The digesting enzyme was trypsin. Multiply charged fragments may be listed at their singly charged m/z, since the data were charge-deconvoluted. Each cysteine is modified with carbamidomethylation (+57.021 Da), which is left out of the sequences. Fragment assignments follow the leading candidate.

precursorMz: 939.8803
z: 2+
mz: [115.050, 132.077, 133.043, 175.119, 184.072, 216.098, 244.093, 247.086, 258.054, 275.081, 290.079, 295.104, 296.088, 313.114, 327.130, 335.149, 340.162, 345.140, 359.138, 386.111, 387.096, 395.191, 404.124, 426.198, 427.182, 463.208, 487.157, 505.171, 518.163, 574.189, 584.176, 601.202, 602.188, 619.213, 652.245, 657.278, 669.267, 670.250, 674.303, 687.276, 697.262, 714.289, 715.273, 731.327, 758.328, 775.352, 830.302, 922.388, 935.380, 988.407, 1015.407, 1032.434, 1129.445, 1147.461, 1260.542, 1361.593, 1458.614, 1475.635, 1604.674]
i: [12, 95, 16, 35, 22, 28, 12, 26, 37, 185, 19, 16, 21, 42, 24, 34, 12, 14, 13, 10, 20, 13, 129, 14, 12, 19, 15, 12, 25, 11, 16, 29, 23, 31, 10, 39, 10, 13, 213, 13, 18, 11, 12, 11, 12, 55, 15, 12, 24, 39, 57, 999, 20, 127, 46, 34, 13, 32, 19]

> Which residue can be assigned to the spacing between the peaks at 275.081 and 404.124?
Measured gap 129.043 versus residue mass 129.043: a match to glutamate (E).

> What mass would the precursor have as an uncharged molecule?
The m/z less the proton mass (1.00728), all multiplied by 2, is 1877.746 Da.

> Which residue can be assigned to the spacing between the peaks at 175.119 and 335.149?
For a gap of 160.030, the match is cysteine (C) with carbamidomethylation, with residue mass 160.031.

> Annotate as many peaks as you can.
175.119 [y1]; 335.149 [y2]; 463.208 [y3]; 674.303 [y5]; 775.352 [y6]; 935.380 [y7]; 1032.434 [y8]; 1147.461 [y9]; 1260.542 [y10]; 1361.593 [y11]; 1475.635 [y12]; 1604.674 [y13]; 275.081 [b2]; 404.124 [b3]; 518.163 [b4]; 619.213 [b5]; 657.278 [y5-NH3]; 758.328 [y6-NH3]; 1015.407 [y8-NH3]; 1129.445 [y9-H2O]; 1458.614 [y12-NH3]; 258.054 [b2-NH3]; 386.111 [b3-H2O]; 387.096 [b3-NH3]; 601.202 [b5-H2O]; 602.188 [b5-NH3]; 714.289 [b6-H2O]; 715.273 [b6-NH3]; 830.302 [b7-NH3]; 247.086 [a2]; 216.098 [int NT]; 244.093 [int EN]; 290.079 [int CE]; 327.130 [int ENT-H2O]; 340.162 [int PNQ]; 345.140 [int ENT]; 359.138 [int PCT]; 505.171 [int CENT]; 133.043 [immonium C(cam)]

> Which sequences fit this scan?
NCENTLDPCTPNQCR (very strong)

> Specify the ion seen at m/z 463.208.
m/z 463.208 is labelled y3, which refers to the last 3 residues (QCR), charge 1+.

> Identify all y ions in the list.
y1, y2, y3, y5, y6, y7, y8, y9, y10, y11, y12 and y13.

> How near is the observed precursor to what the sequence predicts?
The error is +0.3 ppm relative to the theoretical m/z of 939.8800.

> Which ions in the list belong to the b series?
b2, b3, b4 and b5.